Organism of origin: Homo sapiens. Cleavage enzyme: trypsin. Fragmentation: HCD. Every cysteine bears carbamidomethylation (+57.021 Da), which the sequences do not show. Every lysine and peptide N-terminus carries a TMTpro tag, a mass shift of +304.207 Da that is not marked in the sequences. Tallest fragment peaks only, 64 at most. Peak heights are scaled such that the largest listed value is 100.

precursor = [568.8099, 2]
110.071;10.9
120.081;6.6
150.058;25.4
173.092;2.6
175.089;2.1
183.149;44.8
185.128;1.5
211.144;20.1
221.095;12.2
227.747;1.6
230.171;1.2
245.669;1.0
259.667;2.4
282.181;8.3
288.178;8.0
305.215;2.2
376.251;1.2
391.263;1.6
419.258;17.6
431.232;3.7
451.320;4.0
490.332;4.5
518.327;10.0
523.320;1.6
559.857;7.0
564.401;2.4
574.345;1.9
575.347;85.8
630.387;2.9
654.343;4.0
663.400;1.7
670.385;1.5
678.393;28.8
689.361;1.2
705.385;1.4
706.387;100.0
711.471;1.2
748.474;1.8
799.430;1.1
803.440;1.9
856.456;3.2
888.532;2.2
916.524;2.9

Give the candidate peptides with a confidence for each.
- NVGMPIAM (secure)

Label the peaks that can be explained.
150.058: y1 | 221.095: y2 | 431.232: y4 | 419.258: b1 | 518.327: b2 | 575.347: b3 | 706.387: b4 | 803.440: b5 | 916.524: b6 | 689.361: b4-NH3 | 391.263: a1 | 490.332: a2 | 678.393: a4 | 888.532: a6 | 183.149: internal PI-CO | 185.128: internal IA | 211.144: internal PI | 282.181: internal PIA | 305.215: cleaved tag

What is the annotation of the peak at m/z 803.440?
The signal at m/z 803.440 is annotated b5: the first 5 residues (NVGMP), charge 1+.